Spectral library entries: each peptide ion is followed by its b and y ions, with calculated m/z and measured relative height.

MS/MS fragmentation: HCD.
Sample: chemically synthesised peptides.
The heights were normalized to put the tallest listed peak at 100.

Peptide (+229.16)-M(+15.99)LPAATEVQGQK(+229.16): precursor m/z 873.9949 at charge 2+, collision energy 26
490.290 100 b2, 1257.700 92 y10, 377.206 51 b1, 561.356 27 y3, 376.276 26 y1, 689.414 20 y4, 788.483 20 y5, 1018.573 18 y7,
1370.784 18 y11, 729.417 13 b5, 917.525 13 y6, 685.896 12 y11^2, 959.507 11 b7, 1089.610 11 y8, 629.354 10 y10^2, 658.380 10 b4,
1058.575 9 b8, 1186.634 9 b9, 830.464 8 b6, 504.334 5 y2, 1160.647 5 y9, 587.342 2 b3, 1243.655 1 b10

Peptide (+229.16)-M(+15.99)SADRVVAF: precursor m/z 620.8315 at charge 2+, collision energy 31
591.361 100 y5, 777.425 64 y7, 864.457 61 y8, 237.123 29 y2, 538.292 29 b8^2, 166.086 23 y1, 403.705 21 b5^2, 502.773 21 b7^2,
650.302 21 b4, 377.206 14 b1, 535.275 9 b3, 464.238 8 b2, 1004.540 8 b7, 453.239 6 b6^2, 706.388 6 y6

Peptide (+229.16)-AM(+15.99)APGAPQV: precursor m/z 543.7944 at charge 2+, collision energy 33
744.391 100 b6, 343.198 57 y3, 673.354 20 b5, 519.280 16 b3, 246.145 7 y2, 448.243 4 b2, 301.207 2 b1, 568.309 2 y6,
969.503 2 b8, 414.235 1 y4